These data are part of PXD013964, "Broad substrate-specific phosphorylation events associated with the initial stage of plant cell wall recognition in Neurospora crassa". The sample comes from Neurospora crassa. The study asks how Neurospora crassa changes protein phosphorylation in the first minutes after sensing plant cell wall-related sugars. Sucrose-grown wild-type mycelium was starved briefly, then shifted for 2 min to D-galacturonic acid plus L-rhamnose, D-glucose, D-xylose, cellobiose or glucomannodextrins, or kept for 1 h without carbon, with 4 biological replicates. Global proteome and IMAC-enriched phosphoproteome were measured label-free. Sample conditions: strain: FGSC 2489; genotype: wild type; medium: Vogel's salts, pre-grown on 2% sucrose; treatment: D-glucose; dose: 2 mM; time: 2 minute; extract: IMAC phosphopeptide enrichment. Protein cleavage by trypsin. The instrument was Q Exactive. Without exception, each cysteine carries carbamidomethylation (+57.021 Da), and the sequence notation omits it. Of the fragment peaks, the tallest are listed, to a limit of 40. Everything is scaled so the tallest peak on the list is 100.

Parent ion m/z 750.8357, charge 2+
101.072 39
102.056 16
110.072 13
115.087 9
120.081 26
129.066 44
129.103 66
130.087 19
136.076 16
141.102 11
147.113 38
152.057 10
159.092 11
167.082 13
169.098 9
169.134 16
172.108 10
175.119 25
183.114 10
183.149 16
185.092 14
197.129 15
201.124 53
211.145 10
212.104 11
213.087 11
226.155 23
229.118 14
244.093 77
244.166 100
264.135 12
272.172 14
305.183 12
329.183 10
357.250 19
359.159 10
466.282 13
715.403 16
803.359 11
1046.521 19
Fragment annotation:
y(1) +K 147.11
y(2) +P 244.17
y(3) +L 357.25
y(6) +TEQ 715.40
b(2) +GA 129.07
b(3) +D 244.09
y(1)-H2O 129.10
y(1)-NH3 130.09
y(2)-H2O 226.16
y(9)-H3PO4 1046.52
a(2) 101.07
int(LP-CO) 183.15
int(DL-CO) 201.12
int(LP) 211.15
int(DL) 229.12
int(TEQ) 359.16
imm(E) 102.06
imm(F) 120.08
Proposed sequence: GADLDS[Phospho]FTEQLPK - 98%
Modified residues: phosphorylation on S6
Monoisotopic mass: 1499.6545 Da
Precursor mass error: +1.6 ppm
Explained intensity: 69%
Bonds covered: 6 of 12
Precursor neutral mass: 1499.657 Da